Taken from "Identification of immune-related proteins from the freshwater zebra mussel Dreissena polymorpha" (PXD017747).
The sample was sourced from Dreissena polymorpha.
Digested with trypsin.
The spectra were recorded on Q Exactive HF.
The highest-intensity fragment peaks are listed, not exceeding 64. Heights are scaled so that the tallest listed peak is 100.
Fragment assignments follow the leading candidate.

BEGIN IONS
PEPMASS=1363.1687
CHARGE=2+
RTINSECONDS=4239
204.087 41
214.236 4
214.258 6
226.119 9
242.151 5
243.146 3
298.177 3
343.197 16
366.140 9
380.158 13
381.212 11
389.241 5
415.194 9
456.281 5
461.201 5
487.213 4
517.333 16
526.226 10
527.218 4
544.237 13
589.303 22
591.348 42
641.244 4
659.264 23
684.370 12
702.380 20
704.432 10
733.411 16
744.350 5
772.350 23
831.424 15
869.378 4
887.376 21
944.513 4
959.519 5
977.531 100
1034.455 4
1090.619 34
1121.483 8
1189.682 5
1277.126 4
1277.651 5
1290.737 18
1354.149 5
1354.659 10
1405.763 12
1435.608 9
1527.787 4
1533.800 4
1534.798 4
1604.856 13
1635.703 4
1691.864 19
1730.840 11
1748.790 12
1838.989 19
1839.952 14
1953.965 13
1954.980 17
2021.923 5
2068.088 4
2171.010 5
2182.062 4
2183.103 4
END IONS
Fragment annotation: 389.241 is y3 +LEK | 517.333 is y4 +K | 733.411 is y6 +SE | 977.531 is y8 +PF | 1090.619 is y9 +L | 1189.682 is y10 +V | 1290.737 is y11 +T | 1405.763 is y12 +D | 1533.800 is y13 +Q | 1604.856 is y14 +A | 1691.864 is y15 +S | 1838.989 is y16 +F | 1953.965 is y17 +D | 2182.062 is y19 +DI | 1277.126 is y22^2+ +NKE | 415.194 is b4 | 544.237 is b5 +E | 659.264 is b6 +D | 772.350 is b7 +I | 887.376 is b8 +D | 1034.455 is b9 +F | 1121.483 is b10 +S | 1435.608 is b13 +AQD | 1635.703 is b15 +TV | 1748.790 is b16 +L | 959.519 is y8-H2O | 526.226 is b5-H2O | 527.218 is b5-NH3 | 641.244 is b6-H2O | 869.378 is b8-H2O | 744.350 is a7 | 1354.149 is precursor-H2O^2+ | 1354.659 is precursor-NH3^2+ | 243.146 is int. NK | 461.201 is int. PFSE | 487.213 is int. DNKE | 589.303 is int. PFSEK | 702.380 is int. PFSEKL | 1534.798 is y13 isotope | 1954.980 is y17 isotope
Possible identities:
1. GDNKEDIDFSAQDTVLPFSEKLEK (prob. 0.99)
Theoretical neutral mass: 2724.3130 Da
Error: +3.6 ppm
Explained intensity: 67%
Cleavages seen: 17 of 23
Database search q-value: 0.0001
Protein match: Alpha-2-macroglobulin (DPMN_107739, A0A9D4K7I7)
Protein positions: 1722-1745
Residues the ladder does not order: G1-D2, N3-K4, P17-F18, S19-E20, L22-K24